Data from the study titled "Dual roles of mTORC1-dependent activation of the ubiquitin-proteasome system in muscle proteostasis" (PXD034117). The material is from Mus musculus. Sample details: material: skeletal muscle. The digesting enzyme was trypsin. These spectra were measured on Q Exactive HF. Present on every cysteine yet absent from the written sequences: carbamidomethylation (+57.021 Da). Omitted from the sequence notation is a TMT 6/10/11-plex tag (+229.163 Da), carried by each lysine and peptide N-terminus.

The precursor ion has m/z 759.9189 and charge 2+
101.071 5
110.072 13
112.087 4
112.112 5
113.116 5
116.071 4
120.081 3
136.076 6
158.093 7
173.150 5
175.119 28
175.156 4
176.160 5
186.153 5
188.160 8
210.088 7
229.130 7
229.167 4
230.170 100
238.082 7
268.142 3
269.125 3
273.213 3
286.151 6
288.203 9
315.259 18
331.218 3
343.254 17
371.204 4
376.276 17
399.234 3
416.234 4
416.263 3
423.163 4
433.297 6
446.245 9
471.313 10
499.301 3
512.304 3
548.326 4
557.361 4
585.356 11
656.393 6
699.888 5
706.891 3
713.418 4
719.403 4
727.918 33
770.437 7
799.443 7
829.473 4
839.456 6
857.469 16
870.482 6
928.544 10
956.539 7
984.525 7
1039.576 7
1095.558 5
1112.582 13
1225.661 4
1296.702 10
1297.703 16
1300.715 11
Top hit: IQNAGGSVM[Oxidation]IQR, very strong, 99%
PTMs: oxidation on M9
Formula: C60[13C]4H112N19[15N]O20S
Error: +3.0 ppm
Share of listed intensity explained: 62%
Cleavages seen: 10 of 11
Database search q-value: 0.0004
Matched peaks: y_1 175.12, y_3 416.26, b_1 343.25, b_2 471.31, b_3 585.36, b_4 656.39, b_5 713.42, b_6 770.44, b_7 857.47, b_8 956.54, y_1-NH3 158.09, y_2-NH3 286.15, y_3-NH3 399.23, y_4-CH4SO 499.30, y_8-CH4SO 799.44, y_9-CH4SO 870.48, y_10-CH4SO 984.53, y_11-CH4SO 1112.58, b_7-H2O 839.46, b_9-CH4SO 1039.58, a_1 315.26, a_3 557.36, a_7 829.47, a_8 928.54, precursor-CH4SO(2+) 727.92, immonium Q 101.07, immonium R-NH3 112.09, cleaved tag 230.17